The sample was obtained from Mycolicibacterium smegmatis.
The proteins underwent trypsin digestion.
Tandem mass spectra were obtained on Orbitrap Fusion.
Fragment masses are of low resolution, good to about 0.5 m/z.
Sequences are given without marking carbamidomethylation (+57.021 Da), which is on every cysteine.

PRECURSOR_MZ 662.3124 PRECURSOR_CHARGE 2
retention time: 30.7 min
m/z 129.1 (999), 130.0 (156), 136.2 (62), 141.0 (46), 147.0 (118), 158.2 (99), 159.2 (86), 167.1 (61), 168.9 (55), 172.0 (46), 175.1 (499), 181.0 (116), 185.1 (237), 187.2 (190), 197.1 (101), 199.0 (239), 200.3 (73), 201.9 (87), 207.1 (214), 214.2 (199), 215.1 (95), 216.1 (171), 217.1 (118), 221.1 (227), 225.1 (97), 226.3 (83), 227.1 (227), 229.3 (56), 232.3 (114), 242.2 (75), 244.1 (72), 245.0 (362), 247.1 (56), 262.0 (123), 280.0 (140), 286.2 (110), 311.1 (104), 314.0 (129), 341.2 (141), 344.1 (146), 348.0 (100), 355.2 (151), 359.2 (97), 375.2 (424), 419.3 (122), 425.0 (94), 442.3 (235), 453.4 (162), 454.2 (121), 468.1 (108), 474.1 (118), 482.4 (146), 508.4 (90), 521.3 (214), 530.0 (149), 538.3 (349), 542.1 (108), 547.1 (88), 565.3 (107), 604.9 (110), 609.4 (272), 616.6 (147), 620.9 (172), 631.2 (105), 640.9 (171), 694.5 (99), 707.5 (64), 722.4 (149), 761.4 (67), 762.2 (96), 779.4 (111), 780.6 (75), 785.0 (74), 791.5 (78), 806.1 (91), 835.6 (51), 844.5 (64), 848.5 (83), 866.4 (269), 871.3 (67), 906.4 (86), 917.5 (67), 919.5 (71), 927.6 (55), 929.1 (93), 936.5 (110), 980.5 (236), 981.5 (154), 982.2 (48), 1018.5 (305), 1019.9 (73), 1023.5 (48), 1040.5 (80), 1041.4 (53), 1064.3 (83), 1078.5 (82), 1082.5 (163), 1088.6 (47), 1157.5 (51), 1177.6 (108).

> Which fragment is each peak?
y1 = 147.0, y4 = 375.2, y5 = 538.3, y6 = 609.4, y7 = 722.4, y8 = 779.4, y9 = 866.4, y10 = 980.5, b2 = 245.0, b3 = 344.1, b12 = 1177.6, y1-H2O = 129.1, y2-NH3 = 244.1, y8-H2O = 761.4, b2-H2O = 227.1, immonium Y = 136.2, y10 M+1 = 981.5

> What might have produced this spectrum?
EDVNSGLAYGGNK, probability 0.99

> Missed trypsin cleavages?
None.

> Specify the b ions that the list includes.
b2, b3 and b12.

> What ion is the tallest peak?
The ion observed at m/z 129.1 is y1-H2O. It represents the last residue (K), charge 1+ after loss of water.

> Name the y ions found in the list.
y1, y4, y5, y6, y7, y8, y9 and y10.